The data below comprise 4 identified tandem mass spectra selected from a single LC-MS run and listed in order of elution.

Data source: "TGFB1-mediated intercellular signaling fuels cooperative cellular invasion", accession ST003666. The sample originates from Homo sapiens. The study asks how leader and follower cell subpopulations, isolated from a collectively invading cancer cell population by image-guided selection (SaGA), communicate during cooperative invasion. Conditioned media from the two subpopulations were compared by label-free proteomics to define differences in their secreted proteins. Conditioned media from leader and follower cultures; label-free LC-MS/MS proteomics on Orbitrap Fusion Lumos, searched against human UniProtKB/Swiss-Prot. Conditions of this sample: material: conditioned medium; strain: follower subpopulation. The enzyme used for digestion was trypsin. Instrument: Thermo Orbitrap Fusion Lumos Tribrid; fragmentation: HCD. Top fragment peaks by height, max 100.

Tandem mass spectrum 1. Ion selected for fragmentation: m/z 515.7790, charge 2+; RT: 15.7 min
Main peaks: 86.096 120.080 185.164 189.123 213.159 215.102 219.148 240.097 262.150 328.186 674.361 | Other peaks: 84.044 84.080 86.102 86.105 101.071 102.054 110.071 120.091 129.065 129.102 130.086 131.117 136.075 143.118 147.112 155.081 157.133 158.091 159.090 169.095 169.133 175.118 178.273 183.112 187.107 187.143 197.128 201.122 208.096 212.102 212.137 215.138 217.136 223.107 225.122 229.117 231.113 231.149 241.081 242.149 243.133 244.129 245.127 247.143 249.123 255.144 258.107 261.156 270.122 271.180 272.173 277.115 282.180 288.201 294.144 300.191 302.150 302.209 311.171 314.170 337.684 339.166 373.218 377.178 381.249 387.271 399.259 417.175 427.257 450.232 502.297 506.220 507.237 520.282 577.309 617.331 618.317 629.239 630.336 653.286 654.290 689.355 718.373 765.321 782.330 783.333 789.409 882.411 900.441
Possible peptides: {"LQATDDVLR": "90%"}
Identified fragments:
84.044,immonium Q-NH3
86.096,immonium L/I
101.071,immonium Q
158.091,y1-NH3
175.118,y1
225.122,b2-NH3
242.149,b2
288.201,y2
328.186,int(DVL)
387.271,y3
450.232,y8-H2O(2+)
502.297,y4
718.373,y6
789.409,y7
900.441,y8-NH3

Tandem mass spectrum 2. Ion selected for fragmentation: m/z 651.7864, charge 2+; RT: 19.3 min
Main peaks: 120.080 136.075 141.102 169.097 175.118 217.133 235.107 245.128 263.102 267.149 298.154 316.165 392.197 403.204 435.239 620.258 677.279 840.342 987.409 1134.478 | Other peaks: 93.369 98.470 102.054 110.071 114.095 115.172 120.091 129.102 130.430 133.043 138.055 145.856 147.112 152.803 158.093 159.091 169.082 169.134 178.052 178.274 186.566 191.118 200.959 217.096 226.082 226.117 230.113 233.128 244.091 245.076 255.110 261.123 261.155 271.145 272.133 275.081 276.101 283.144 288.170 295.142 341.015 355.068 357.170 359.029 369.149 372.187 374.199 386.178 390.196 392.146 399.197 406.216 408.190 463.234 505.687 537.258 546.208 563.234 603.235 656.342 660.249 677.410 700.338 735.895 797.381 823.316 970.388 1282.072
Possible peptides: {"APFFYGGC[Carbamidomethyl]GGNR": "99%"}
Identified fragments:
120.080,immonium F
133.043,immonium C(cam)
136.075,immonium Y
141.102,a2
158.093,y1-NH3
169.097,b2
175.118,y1
217.133,int(PF-CO)
245.128,int(PF)
267.149,int(FF-CO)
272.133,y2-NH3
275.081,int(GGC[Carbamidomethyl])
288.170,a3
295.142,int(FF)
298.154,b3-H2O
316.165,b3
386.178,y4-NH3
392.197,int(PFF)
403.204,y4
435.239,a4
463.234,b4
546.208,y5-NH3
563.234,y5
603.235,y6-NH3
620.258,y6
660.249,y7-NH3
677.279,y7
823.316,y8-NH3
840.342,y8
970.388,y9-NH3
987.409,y9
1134.478,y10

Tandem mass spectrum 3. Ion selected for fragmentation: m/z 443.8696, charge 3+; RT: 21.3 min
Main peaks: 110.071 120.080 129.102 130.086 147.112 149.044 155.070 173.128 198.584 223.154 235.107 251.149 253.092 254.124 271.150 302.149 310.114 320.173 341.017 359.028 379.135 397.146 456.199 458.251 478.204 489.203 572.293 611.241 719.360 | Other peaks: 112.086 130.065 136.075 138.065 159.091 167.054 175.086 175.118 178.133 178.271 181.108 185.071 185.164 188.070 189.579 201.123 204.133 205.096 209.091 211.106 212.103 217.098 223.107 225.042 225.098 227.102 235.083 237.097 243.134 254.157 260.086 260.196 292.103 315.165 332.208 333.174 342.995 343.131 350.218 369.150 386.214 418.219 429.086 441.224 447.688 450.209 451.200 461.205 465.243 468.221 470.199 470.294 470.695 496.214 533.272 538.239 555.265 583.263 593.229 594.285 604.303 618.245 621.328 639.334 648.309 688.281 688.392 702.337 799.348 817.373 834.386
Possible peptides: {"HDGSVDFNRPW": "99%"}
Identified fragments:
110.071,immonium H
112.086,immonium R-NH3
120.080,immonium F
159.091,immonium W
205.096,y1
225.098,a2
235.083,b2-H2O
253.092,b2
260.086,int(DGS)
271.150,int(NR)
292.103,b3-H2O
302.149,y2
310.114,b3
369.150,a4
379.135,b4-H2O
397.146,b4
418.219,int(FNR)
441.224,y3-NH3
458.251,y3
468.221,a5
478.204,b5-H2O
496.214,b5
555.265,y4-NH3
572.293,y4
593.229,b6-H2O
611.241,b6
702.337,y5-NH3
719.360,y5
834.386,y6

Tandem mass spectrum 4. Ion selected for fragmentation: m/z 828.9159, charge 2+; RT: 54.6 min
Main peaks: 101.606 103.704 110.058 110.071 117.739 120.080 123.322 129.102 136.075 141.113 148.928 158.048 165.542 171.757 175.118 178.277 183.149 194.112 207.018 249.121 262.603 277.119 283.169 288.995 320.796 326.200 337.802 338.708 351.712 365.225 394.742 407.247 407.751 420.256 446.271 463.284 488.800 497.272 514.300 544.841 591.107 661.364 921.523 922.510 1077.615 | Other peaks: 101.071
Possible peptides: {"FESSEGVFLFPELR": "90%"}
Identified fragments:
120.080,immonium F
175.118,y1
249.121,a2
277.119,b2
497.272,y4-NH3
514.300,y4
661.364,y5
921.523,y7
1077.615,y9